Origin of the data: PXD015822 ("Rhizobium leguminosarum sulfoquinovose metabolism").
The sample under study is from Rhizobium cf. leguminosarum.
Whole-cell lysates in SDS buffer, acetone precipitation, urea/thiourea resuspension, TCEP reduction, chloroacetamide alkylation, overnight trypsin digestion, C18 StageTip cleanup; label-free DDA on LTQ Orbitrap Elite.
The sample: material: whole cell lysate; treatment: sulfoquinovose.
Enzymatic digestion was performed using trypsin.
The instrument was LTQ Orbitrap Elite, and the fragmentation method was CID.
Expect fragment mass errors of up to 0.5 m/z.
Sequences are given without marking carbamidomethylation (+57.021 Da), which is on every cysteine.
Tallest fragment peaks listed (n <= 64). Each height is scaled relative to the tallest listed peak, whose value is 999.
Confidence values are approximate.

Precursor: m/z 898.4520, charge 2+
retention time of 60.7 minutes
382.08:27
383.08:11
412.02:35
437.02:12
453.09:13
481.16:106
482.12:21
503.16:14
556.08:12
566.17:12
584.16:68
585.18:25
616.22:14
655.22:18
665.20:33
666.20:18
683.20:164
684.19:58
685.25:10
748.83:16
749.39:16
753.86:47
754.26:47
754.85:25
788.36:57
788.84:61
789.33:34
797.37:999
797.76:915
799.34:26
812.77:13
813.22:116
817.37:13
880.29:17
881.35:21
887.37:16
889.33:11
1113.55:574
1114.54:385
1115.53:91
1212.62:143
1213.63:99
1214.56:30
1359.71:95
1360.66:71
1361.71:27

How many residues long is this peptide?
16 residues in total.

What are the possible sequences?
1. SDPHFVPEAAELTINR - near certain

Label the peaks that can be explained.
- b5-H2O, 566.17
- b5, 584.16
- b5 M+1, 585.18
- b6-H2O, 665.20
- b6-H2O M+1, 666.20
- b6, 683.20
- b6 M+1, 684.19
- y14-H2O²⁺, 788.36
- y14²⁺, 797.37
- y7-NH3, 799.34
- a8, 881.35
- y10, 1113.55
- y10 M+1, 1114.54
- y11, 1212.62
- y11 M+1, 1213.63
- y12, 1359.71
- y12 M+1, 1360.66

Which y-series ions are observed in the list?
y10, y11, y12 and y14.

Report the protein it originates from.
Valine--tRNA ligase (valS, A0A154IA28, Rhizobium leguminosarum), residues 659 to 674; the same sequence is also encoded elsewhere (other genes: 1).

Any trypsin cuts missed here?
The peptide contains none.